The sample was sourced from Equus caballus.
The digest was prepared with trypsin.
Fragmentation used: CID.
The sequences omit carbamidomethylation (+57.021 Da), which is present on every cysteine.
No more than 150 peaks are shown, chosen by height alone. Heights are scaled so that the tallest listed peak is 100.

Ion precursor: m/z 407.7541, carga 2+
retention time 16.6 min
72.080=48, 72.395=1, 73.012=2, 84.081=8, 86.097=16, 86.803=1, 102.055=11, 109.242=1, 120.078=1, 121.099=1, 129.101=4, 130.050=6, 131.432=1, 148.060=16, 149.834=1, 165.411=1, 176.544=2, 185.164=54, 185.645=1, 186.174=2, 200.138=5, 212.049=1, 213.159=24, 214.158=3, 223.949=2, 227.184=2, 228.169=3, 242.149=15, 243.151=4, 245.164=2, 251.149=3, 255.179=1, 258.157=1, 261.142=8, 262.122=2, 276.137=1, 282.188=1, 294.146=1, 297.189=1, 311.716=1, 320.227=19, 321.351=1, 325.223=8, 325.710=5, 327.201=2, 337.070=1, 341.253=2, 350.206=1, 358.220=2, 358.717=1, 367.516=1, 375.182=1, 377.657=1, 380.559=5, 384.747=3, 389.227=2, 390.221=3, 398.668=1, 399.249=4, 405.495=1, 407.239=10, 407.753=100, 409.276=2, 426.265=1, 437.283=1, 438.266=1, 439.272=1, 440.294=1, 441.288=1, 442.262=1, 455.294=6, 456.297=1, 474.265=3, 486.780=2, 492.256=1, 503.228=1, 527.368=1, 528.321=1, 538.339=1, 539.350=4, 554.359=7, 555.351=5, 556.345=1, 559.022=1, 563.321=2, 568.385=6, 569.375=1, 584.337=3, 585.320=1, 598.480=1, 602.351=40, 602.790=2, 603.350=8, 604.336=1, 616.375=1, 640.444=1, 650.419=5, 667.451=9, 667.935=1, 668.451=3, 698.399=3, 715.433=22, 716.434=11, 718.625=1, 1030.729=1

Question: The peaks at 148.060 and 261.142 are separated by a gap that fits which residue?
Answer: Measured gap 113.082 versus residue mass 113.084: a match to leucine or isoleucine (L/I).

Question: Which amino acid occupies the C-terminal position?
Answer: Glutamate (E)

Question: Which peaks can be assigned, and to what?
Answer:
y(1) +E	148.060
y(2) +L	261.142
y(3) +N	375.182
y(5) +KV	602.351
y(6) +L	715.433
y(6)(2+)	358.220
b(2) +VL	213.159
b(3) +K	341.253
b(5) +VN	554.359
b(6) +L	667.451
y(1)-H2O	130.050
y(5)-H2O	584.337
y(5)-NH3	585.320
y(6)-NH3	698.399
b(6)-NH3	650.419
b(6)-H2O(2+)	325.223
b(6)-NH3(2+)	325.710
a(2)	185.164
prec-NH3(2+)	399.249
prec(2+)	407.753
int KV	228.169
int VNL	327.201
int LKVN	455.294
imm V	72.080
imm K-NH3	84.081
imm L/I	86.097
imm E	102.055
int LKVN M+1	456.297
y(5) M+1	603.350
b(6) M+1	668.451
y(6) M+1	716.434

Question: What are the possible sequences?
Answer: VLKVNLE (98%)

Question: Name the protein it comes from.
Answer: Dpy-19 like 2 (DPY19L2, A0A3Q2GVU4), residues 768 to 774.

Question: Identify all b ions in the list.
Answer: b2, b3, b5 and b6.

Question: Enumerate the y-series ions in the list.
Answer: y1, y2, y3, y5 and y6.